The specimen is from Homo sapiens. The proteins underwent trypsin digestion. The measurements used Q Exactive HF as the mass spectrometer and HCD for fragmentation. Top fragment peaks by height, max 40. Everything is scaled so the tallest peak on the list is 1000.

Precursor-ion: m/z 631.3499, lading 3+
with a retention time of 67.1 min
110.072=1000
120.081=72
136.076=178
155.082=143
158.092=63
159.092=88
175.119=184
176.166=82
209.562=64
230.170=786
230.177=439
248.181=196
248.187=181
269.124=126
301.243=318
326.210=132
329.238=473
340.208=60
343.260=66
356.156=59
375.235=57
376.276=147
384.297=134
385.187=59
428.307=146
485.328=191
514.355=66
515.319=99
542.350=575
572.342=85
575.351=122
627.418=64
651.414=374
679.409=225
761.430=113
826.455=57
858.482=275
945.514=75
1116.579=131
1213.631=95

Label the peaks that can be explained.
mz,ion
175.119,y1
375.235,y3
575.351,y5
761.430,y6
858.482,y7
945.514,y8
1116.579,y10
1213.631,y11
329.238,b1
428.307,b2
485.328,b3
542.350,b4
679.409,b5
340.208,b5^2
158.092,y1-NH3
301.243,a1
514.355,a4
651.414,a5
155.082,int(PG)
269.124,int(PGN)
356.156,int(PGNS)
385.187,int(PWT)
110.072,immonium H
159.092,immonium W
230.170,cleaved tag

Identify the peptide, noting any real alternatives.
(tmt)-VVGGHPGNSPWTVSLR
Estimated probability: 99%

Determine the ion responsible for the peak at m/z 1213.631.
m/z 1213.631 is assigned as y11, that is, the last 11 residues (PGNSPWTVSLR), charge 1+.

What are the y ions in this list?
y1, y3, y5, y6, y7, y8, y10 and y11.